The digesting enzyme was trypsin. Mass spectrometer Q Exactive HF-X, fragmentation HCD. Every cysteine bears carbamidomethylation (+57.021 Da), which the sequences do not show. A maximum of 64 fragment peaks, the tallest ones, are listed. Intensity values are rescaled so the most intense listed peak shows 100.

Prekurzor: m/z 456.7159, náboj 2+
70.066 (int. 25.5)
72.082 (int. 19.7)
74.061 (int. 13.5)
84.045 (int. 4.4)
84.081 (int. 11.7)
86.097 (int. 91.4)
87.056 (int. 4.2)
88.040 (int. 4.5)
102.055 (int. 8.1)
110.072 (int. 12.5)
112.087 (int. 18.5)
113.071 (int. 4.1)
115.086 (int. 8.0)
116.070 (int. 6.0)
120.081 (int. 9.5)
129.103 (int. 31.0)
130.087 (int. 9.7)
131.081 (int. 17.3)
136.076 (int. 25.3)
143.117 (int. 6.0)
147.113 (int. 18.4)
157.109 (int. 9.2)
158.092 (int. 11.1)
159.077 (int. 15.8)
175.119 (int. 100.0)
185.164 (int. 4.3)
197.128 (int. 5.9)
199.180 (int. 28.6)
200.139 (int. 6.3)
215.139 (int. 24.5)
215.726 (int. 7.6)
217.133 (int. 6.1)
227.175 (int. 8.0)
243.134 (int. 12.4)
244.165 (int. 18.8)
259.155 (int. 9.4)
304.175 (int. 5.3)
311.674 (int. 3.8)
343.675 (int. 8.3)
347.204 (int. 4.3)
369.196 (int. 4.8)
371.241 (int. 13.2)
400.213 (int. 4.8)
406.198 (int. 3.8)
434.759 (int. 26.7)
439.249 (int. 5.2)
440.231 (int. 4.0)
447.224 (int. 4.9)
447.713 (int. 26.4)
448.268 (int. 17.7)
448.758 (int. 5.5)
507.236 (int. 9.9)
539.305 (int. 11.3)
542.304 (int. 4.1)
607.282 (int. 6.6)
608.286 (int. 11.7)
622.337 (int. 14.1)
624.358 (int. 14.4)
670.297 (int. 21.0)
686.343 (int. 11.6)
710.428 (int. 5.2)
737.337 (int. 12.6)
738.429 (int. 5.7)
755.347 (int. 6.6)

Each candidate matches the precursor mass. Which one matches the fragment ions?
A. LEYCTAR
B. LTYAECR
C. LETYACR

Answer: A
Matched b and y ions per candidate: 6 for A, 2 for B and 4 for C.

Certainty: strong, 95%
Fragment annotation:
mz,ion
175.12,y1
347.20,y3
507.24,y4
670.30,y5
243.13,b2
406.20,b3
157.11,y1-H2O
158.09,y1-NH3
215.14,a2
447.71,p-H2O++
74.06,Imm-T
84.05,Imm-E-H2O
86.10,Imm-L/I
102.06,Imm-E
112.09,Imm-R-NH3
136.08,Imm-Y